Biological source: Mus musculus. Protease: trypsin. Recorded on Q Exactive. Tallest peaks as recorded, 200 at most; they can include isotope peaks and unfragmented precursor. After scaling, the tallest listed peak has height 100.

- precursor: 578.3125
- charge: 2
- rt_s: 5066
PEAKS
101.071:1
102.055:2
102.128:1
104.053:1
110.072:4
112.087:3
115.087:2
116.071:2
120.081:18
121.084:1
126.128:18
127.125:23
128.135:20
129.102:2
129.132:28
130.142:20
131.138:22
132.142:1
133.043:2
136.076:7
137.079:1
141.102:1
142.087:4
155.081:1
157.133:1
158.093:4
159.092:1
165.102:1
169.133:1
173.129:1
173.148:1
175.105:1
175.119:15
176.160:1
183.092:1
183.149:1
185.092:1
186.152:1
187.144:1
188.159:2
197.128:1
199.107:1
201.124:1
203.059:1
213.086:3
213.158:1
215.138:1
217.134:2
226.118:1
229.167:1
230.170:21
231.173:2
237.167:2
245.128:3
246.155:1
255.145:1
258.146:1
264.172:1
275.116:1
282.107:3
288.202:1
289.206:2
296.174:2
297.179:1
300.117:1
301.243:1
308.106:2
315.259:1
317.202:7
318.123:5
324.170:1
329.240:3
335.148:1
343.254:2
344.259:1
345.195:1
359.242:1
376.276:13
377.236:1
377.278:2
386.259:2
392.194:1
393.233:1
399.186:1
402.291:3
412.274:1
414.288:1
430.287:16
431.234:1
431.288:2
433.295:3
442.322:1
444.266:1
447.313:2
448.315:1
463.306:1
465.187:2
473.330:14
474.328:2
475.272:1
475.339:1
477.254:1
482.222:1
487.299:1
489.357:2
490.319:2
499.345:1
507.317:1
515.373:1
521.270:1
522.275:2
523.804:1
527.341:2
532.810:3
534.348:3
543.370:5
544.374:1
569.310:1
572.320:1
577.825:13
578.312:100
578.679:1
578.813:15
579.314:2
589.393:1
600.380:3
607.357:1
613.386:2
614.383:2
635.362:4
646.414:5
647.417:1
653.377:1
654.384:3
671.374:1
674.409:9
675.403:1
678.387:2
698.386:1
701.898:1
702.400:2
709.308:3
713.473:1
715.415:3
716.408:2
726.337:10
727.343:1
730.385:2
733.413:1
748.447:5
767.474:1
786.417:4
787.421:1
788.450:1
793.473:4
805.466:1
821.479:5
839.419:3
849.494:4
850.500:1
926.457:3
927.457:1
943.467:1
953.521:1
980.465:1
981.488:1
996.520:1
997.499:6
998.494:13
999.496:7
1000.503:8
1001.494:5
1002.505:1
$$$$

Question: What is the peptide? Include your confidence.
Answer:
1. [TMT6plex]-SLPFFC[Carbamidomethyl]R [98%]

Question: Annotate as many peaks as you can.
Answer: 175.119: y1; 335.148: y2; 482.222: y3; 726.337: y5; 839.419: y6; 317.202: b1; 430.287: b2; 527.341: b3; 674.409: b4; 821.479: b5; 158.093: y1-NH3; 318.123: y2-NH3; 465.187: y3-NH3; 709.308: y5-NH3; 412.274: b2-H2O; 289.206: a1; 402.291: a2; 499.345: a3; 646.414: a4; 569.310: prec-H2O²⁺; 578.312: prec²⁺; 112.087: imm. R-NH3; 120.081: imm. F; 133.043: imm. C(cam); 230.170: tag ion; 126.128: tag reporter; 127.125: tag reporter; 128.135: tag reporter; 129.132: tag reporter; 130.142: tag reporter; 131.138: tag reporter; 121.084: imm. F+i; 132.142: tag reporter+i; 231.173: tag ion+i; 431.288: b2+i; 578.813: prec²⁺+i; 579.314: prec²⁺+2i; 647.417: a4+i; 727.343: y5+i

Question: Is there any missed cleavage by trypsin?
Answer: There are none.

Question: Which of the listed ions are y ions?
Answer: y1, y2, y3, y5 and y6.